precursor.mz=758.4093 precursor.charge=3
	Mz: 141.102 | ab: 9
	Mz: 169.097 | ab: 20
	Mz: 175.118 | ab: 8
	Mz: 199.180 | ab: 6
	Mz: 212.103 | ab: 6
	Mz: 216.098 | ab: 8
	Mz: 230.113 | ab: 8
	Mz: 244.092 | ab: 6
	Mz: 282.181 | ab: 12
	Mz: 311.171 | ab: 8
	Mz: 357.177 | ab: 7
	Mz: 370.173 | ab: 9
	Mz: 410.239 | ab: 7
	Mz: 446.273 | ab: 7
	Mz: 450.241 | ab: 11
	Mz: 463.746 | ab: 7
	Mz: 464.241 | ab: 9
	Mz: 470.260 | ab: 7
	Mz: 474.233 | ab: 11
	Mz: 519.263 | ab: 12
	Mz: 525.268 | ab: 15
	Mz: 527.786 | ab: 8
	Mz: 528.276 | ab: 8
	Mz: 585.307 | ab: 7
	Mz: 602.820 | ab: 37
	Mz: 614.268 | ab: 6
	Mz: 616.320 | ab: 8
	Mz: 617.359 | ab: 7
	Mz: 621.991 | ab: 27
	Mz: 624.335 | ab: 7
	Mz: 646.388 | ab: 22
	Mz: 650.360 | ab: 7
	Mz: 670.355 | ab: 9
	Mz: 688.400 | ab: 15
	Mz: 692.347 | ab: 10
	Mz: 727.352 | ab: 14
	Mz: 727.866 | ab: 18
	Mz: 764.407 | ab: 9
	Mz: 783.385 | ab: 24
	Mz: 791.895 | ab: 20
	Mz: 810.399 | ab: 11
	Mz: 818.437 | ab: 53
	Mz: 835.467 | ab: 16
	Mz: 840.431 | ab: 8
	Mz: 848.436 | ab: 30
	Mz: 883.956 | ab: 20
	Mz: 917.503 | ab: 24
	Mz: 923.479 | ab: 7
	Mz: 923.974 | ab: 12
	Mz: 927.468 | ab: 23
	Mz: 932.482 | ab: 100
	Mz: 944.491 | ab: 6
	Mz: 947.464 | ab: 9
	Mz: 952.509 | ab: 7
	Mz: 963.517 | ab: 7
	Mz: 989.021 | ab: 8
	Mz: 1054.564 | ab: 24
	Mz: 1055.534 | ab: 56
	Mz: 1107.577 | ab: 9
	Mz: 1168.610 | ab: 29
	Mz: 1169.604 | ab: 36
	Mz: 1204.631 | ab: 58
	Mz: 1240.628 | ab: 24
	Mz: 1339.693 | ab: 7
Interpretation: LLDQITAQSVPGSQFATEVLR, probability 90%
Modifications: none | Calculated mass: 2272.2063 Da | Intensity explained: 24% | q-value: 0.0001 | Taxon: Mycobacterium tuberculosis | Observed mass: 2272.206 Da
Marked peaks:
- 175.118: y1
- 199.180: a2
- 357.177: LDQ internal
- 370.173: PGSQ internal
- 470.260: b4
- 602.820: y11(2+)
- 617.359: y5
- 688.400: y6
- 818.437: y7-NH3
- 835.467: y7
- 952.509: b9-H2O
- 963.517: y8
- 1107.577: y10
- 1204.631: y11
Likely also present: GATVLAHNYQLPAIQDVADHVGDSLALSR, 4+, precursor 758.65. Ions: b3 230.113, y4 446.273, y6 646.388, b7 650.360, b8 764.407, y9 917.503, b9 927.468, y10 1054.564, b11 1168.610, y12 1240.628, y13 1339.693

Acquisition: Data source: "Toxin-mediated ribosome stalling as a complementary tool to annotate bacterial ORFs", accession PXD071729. The sample under study is from Mycobacterium tuberculosis H37Rv. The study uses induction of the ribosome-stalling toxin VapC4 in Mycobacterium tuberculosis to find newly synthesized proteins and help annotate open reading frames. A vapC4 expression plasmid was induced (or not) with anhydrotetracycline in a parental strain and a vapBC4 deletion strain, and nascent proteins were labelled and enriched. Proteins were digested with trypsin. The measurements were made on Orbitrap Eclipse.